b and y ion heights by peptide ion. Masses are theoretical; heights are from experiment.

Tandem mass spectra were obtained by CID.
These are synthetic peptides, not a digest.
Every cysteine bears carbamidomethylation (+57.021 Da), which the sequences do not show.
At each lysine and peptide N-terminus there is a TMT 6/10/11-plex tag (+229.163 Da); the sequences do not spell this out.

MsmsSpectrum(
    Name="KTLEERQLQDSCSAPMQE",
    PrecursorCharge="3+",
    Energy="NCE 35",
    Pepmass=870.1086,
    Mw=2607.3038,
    x=[276.119, 407.159, 465.805, 504.212, 530.326, 575.249, 587.428, 608.377, 672.406, 728.948, 792.977, 801.560, 850.491, 894.007, 909.344, 930.602, 974.022, 1017.538, 1053.057, 1059.645, 1101.583, 1167.103, 1231.133],
    relInt=[2, 1, 2, 24, 1, 3, 1, 2, 4, 6, 7, 1, 31, 4, 2, 2, 7, 13, 100, 1, 2, 33, 2],
    annotation=["y2", "y3", "b4^2+", "y4", "b5^2+", "y5", "b1", "b6^2+", "b7^2+", "b8^2+", "b9^2+", "b3", "b10^2+", "b11^2+", "y8", "b4", "b12^2+", "b13^2+", "b14^2+", "b5", "b15^2+", "b16^2+", "b17^2+"]
)

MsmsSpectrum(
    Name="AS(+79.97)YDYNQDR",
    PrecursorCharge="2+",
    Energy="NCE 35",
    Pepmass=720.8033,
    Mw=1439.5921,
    x=[290.146, 301.207, 418.204, 468.206, 532.247, 631.269, 695.311, 746.296, 810.338, 909.359, 973.401, 1023.402, 1140.399, 1151.461, 1266.488],
    relInt=[1, 8, 3, 9, 11, 1, 100, 35, 10, 8, 46, 3, 2, 4, 18],
    annotation=["y2", "b1", "y3", "b2", "y4", "b3", "y5", "b4", "y6", "b5", "y7", "b6", "y8", "b7", "b8"]
)

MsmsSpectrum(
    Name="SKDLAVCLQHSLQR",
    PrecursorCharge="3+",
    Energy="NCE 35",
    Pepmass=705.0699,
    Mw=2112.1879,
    x=[395.247, 416.262, 451.789, 487.308, 503.294, 521.267, 536.842, 570.801, 606.319, 616.857, 640.353, 662.861, 673.399, 674.460, 737.429, 768.411, 789.487, 805.958, 849.474, 881.495, 906.016, 970.045, 973.608, 1041.526, 1072.677, 1140.594, 1211.631, 1324.715, 1473.850],
    relInt=[100, 3, 20, 57, 23, 10, 30, 13, 3, 23, 30, 17, 33, 20, 40, 20, 13, 17, 10, 17, 7, 23, 7, 23, 10, 13, 10, 23, 3],
    annotation=["b3^2+", "y3", "b4^2+", "b5^2+", "y4", "y8^2+", "b6^2+", "y9^2+", "y10^2+", "b7^2+", "y5", "y11^2+", "b8^2+", "b2", "b9^2+", "y6", "b3", "b10^2+", "b11^2+", "y7", "b12^2+", "b13^2+", "b5", "y8", "b6", "y9", "y10", "y11", "b9"]
)

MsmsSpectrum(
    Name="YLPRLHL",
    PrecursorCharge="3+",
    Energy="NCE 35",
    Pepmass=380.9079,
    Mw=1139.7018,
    x=[132.102, 269.161, 318.203, 374.745, 393.234, 436.781, 505.311, 506.318, 635.399],
    relInt=[5, 1, 2, 3, 4, 6, 100, 69, 2],
    annotation=["y1", "y2", "y5^2+", "y6^2+", "b1", "b5^2+", "b6^2+", "b2", "y5"]
)

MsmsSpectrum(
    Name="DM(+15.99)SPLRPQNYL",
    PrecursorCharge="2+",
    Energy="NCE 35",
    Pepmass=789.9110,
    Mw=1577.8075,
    x=[295.165, 345.197, 409.208, 473.255, 492.233, 500.782, 521.781, 537.267, 544.298, 579.265, 585.811, 617.816, 634.320, 642.832, 676.317, 724.364, 903.505, 945.503, 1000.557, 1042.555, 1087.589, 1170.614, 1234.625, 1284.657],
    relInt=[3, 73, 1, 12, 10, 2, 3, 4, 2, 20, 13, 18, 76, 30, 5, 100, 13, 52, 80, 2, 43, 71, 61, 2],
    annotation=["y2", "b1", "y3", "b6^2+", "b2", "y8^2+", "b7^2+", "y4", "y9^2+", "b3", "b8^2+", "y10^2+", "y5", "b9^2+", "b4", "b10^2+", "y7", "b6", "y8", "b7", "y9", "b8", "y10", "b9"]
)

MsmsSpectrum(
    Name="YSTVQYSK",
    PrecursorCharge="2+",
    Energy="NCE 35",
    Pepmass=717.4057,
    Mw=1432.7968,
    x=[376.276, 377.718, 393.234, 463.308, 480.266, 581.313, 626.371, 680.382, 754.430, 808.440, 853.498, 954.546, 971.504, 1041.578, 1058.536],
    relInt=[36, 6, 53, 64, 33, 58, 77, 60, 90, 83, 56, 47, 43, 100, 25],
    annotation=["y1", "y4^2+", "b1", "y2", "b2", "b3", "y3", "b4", "y4", "b5", "y5", "y6", "b6", "y7", "b7"]
)

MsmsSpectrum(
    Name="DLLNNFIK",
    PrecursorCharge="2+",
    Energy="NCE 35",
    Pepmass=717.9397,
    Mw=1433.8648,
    x=[345.197, 375.739, 376.276, 458.281, 489.360, 571.365, 636.428, 685.408, 750.471, 799.451, 864.514, 946.520, 977.598, 1059.604, 1090.682],
    relInt=[76, 6, 100, 63, 50, 79, 42, 43, 35, 39, 92, 62, 46, 75, 51],
    annotation=["b1", "y4^2+", "y1", "b2", "y2", "b3", "y3", "b4", "y4", "b5", "y5", "b6", "y6", "b7", "y7"]
)

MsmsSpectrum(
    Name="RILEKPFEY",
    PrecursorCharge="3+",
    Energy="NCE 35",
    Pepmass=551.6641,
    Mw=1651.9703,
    x=[182.081, 193.639, 250.181, 306.723, 371.245, 386.271, 458.192, 555.245, 598.400, 612.439, 671.934, 736.456, 741.482, 912.503],
    relInt=[20, 20, 10, 20, 100, 20, 10, 30, 10, 20, 90, 90, 100, 50],
    annotation=["y1", "b1^2+", "b2^2+", "b3^2+", "b4^2+", "b1", "y3", "y4", "b6^2+", "b3", "b7^2+", "b8^2+", "b4", "y5"]
)

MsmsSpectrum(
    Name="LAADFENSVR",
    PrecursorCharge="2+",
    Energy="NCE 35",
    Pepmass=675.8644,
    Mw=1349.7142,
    x=[274.187, 343.254, 361.219, 376.190, 414.291, 475.262, 485.328, 504.741, 600.355, 604.305, 747.424, 751.373, 866.400, 876.466, 937.437, 990.509, 1008.474, 1077.541, 1176.610],
    relInt=[1, 21, 2, 2, 13, 30, 8, 1, 100, 2, 11, 97, 8, 32, 13, 7, 35, 9, 9],
    annotation=["y2", "b1", "y3", "y6^2+", "b2", "y4", "b3", "y9^2+", "b4", "y5", "b5", "y6", "y7", "b6", "y8", "b7", "y9", "b8", "b9"]
)

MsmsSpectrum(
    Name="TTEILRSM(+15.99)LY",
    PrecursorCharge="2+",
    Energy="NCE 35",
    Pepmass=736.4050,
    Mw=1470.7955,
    x=[295.165, 331.218, 432.266, 442.201, 456.255, 472.292, 515.808, 529.233, 561.308, 571.300, 589.326, 645.868, 674.392, 685.334, 787.476, 798.418, 911.502, 943.577, 1030.609, 1040.544, 1141.592, 1177.645],
    relInt=[8, 16, 9, 2, 1, 41, 15, 2, 47, 14, 49, 100, 49, 27, 44, 12, 36, 8, 1, 12, 26, 3],
    annotation=["y2", "b1", "b2", "y3", "y7^2+", "b6^2+", "b7^2+", "y4", "b3", "y9^2+", "b8^2+", "b9^2+", "b4", "y5", "b5", "y6", "y7", "b6", "b7", "y8", "y9", "b8"]
)

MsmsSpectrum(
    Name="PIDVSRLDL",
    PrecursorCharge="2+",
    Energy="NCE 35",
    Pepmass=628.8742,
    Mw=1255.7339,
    x=[247.129, 440.307, 449.271, 505.813, 516.314, 555.334, 563.327, 603.346, 654.402, 702.414, 741.434, 817.441, 897.536, 930.525],
    relInt=[1, 11, 13, 12, 2, 64, 100, 2, 8, 48, 4, 5, 1, 2],
    annotation=["y2", "b2", "b6^2+", "b7^2+", "y4", "b3", "b8^2+", "y5", "b4", "y6", "b5", "y7", "b6", "y8"]
)

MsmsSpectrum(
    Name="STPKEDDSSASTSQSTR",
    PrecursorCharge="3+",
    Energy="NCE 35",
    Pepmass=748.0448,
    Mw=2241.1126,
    x=[317.202, 363.199, 418.250, 436.784, 491.257, 501.305, 515.303, 558.819, 578.289, 616.332, 659.848, 679.337, 685.787, 703.364, 766.369, 782.399, 837.406, 864.416, 876.439, 912.942, 924.438, 940.468, 963.466, 983.984, 1001.603, 1011.470, 1034.508, 1126.497, 1241.524, 1370.567],
    relInt=[3, 2, 4, 5, 3, 16, 1, 97, 3, 100, 10, 3, 5, 10, 8, 7, 6, 1, 3, 19, 1, 8, 14, 3, 2, 53, 13, 30, 3, 1],
    annotation=["b1", "y3", "b2", "b4^2+", "y4", "b5^2+", "b3", "b6^2+", "y5", "b7^2+", "b8^2+", "y6", "y13^2+", "b9^2+", "y7", "b11^2+", "y8", "y14^2+", "b13^2+", "y15^2+", "y9", "b14^2+", "y16^2+", "b15^2+", "b5", "y10", "b16^2+", "y11", "y12", "y13"]
)

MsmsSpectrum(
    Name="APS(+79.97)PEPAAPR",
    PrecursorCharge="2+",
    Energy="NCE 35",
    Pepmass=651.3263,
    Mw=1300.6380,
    x=[272.172, 301.207, 343.209, 501.226, 511.299, 565.258, 737.394, 791.354, 904.392, 959.444, 1001.445, 1030.481],
    relInt=[4, 27, 3, 1, 59, 7, 100, 25, 13, 3, 15, 4],
    annotation=["y2", "b1", "y3", "y9^2+", "y5", "b3", "y7", "b5", "y8", "b7", "y9", "b8"]
)

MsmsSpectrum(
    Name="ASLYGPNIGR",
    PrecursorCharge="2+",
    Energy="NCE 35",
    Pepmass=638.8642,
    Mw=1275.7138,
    x=[232.140, 301.207, 345.224, 388.239, 459.267, 488.764, 501.323, 556.320, 613.342, 664.387, 721.408, 776.405, 818.461, 889.489, 932.504, 976.521, 1045.588, 1102.609],
    relInt=[5, 36, 6, 59, 3, 1, 89, 26, 85, 99, 86, 94, 3, 39, 71, 100, 27, 36],
    annotation=["y2", "b1", "y3", "b2", "y4", "y9^2+", "b3", "y5", "y6", "b4", "b5", "y7", "b6", "y8", "b7", "y9", "b8", "b9"]
)